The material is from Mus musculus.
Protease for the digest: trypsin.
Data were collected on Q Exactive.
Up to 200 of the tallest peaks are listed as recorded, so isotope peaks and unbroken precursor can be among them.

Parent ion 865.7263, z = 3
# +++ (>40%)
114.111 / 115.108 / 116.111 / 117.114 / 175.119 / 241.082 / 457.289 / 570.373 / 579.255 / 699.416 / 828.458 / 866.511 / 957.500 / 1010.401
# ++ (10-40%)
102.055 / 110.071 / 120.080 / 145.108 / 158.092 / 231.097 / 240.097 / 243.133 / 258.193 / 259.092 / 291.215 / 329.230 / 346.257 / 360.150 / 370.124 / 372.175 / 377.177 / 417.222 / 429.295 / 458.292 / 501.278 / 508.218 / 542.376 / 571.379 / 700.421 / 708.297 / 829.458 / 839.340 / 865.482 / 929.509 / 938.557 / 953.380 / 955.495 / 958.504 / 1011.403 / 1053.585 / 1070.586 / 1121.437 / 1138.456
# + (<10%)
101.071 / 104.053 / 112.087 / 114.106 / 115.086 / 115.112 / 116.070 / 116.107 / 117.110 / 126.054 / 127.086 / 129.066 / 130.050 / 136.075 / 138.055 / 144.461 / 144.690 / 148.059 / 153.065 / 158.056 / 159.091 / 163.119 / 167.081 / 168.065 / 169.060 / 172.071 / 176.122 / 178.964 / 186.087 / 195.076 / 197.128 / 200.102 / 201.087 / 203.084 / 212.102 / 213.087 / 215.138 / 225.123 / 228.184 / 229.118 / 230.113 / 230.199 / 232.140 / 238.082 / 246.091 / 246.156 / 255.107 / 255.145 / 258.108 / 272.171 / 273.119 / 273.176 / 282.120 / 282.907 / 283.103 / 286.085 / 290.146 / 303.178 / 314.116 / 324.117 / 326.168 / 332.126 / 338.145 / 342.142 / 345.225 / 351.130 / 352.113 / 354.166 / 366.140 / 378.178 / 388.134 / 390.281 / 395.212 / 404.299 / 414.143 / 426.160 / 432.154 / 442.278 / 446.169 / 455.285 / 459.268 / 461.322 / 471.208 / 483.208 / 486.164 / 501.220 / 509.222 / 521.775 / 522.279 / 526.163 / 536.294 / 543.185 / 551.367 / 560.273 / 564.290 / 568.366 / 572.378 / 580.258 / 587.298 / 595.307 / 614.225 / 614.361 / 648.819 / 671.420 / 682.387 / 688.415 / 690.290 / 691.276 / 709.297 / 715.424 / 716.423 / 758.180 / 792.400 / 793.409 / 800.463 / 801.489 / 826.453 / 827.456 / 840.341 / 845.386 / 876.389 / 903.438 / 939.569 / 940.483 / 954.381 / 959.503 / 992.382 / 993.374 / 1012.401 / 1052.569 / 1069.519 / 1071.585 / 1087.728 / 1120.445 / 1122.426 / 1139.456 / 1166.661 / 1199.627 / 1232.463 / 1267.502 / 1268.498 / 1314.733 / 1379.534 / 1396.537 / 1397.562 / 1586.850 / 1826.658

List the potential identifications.
[iTRAQ4plex]-IAQLEEELEEEQGNMEAMSDR
Reliability: firm

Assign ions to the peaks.
imm Q = 101.07; imm E = 102.06; imm M = 104.05; imm R-NH3 = 112.09; reporter = 114.11; reporter = 114.11; reporter = 115.11; reporter = 115.11; reporter = 116.11; reporter = 116.11; reporter = 117.11; reporter = 117.11; cleaved tag = 145.11; y1-NH3 = 158.09; int(GN) = 172.07; y1 = 175.12; y1 isotope = 176.12; int(QG) = 186.09; int(AQ) = 200.10; int(EA) = 201.09; int(AM) = 203.08; int(LE-CO) = 215.14; int(LE-H2O) = 225.12; int(EQ-CO) = 230.11; a1 = 230.20; int(EE-CO) = 231.10; int(EQ-H2O) = 240.10; int(EE-H2O) = 241.08; int(LE) = 243.13; int(NM) = 246.09; int(EQ) = 258.11; b1 = 258.19; int(EE) = 259.09; y2-NH3 = 273.12; y2 = 290.15; int(MEA-H2O) = 314.12; b2 = 329.23; int(MEA) = 332.13; int(LEE-H2O) = 354.17; y3-NH3 = 360.15; int(EEE-H2O) = 370.12; int(LEE) = 372.18; y3 = 377.18; y3 isotope = 378.18; int(EEE) = 388.13; a3 = 429.30; int(GNME) = 432.15; int(NMEA) = 446.17; b3 = 457.29; b3 isotope = 458.29; int(LEEE) = 501.22; y4 = 508.22; y4 isotope = 509.22; a4 = 542.38; b4 = 570.37; b4 isotope = 571.38; b4 2nd isotope = 572.38; y5 = 579.26; y5 isotope = 580.26; a5 = 671.42; b5-NH3 = 682.39; y6-H2O = 690.29; y6-NH3 = 691.28; b5 = 699.42; b5 isotope = 700.42; y6 = 708.30; y6 isotope = 709.30; a6 = 800.46; b6 = 828.46; b6 isotope = 829.46; y7 = 839.34; y7 isotope = 840.34; a7 = 929.51; y8 = 953.38; y8 isotope = 954.38; b7 = 957.50; b7 isotope = 958.50; b7 2nd isotope = 959.50; y9-NH3 = 993.37; y9 = 1010.40; y9 isotope = 1011.40; y9 2nd isotope = 1012.40; b8-H2O = 1052.57; b8 = 1070.59; b8 isotope = 1071.59; y10-H2O = 1120.45; y10-NH3 = 1121.44; y10 = 1138.46; y10 isotope = 1139.46; b9 = 1199.63; y11 = 1267.50; y11 isotope = 1268.50; y12 = 1396.54